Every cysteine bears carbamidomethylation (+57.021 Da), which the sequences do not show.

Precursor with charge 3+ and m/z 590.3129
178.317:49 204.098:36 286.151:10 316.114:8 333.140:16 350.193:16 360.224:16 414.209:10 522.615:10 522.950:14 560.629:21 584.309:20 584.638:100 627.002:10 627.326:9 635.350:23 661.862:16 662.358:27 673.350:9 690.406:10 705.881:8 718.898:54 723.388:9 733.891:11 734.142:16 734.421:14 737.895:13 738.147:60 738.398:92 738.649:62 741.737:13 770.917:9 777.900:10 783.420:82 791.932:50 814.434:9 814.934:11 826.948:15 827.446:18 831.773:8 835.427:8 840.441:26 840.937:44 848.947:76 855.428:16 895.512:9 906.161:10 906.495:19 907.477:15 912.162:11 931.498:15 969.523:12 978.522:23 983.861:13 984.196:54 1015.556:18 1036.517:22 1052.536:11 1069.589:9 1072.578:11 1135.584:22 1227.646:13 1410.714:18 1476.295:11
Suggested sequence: LTQQFVELHNLLENA
P(correct): 99%
Formula: C79H125N21O25 | Monoisotopic mass: 1767.9155 Da | Share of listed intensity explained: 48% | Bonds covered: 11 of 14 | Precursor neutral mass: 1767.917 Da | Residues whose order the peaks leave open: L1-T2, Q4-F5, L8-H9
Fragment assignments:
584.638,precursor-17^3+
783.420,b13^2+
848.947,c14^2+
718.898,b12^2+
791.932,c13^2+
840.937,b14^2+ 13C
204.098,y2
662.358,b11^2+
840.441,b14^2+
635.350,c5
1135.584,z10
1036.517,z9
584.309,precursor-18^3+
1410.714,z12
360.224,c3
333.140,y3
907.477,z8
734.421,c6
1227.646,c10
1052.536,y9
777.900,y13^2+
673.350,y6
316.114,y3-17

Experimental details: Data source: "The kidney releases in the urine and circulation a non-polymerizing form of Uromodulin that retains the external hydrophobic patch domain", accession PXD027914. Conditions of this sample: organism: Homo sapiens; method: Orbitrap Fusion Lumos, trypsin digest, EThcD. Proteolysis was carried out with trypsin. Fragmentation was carried out by EThcD.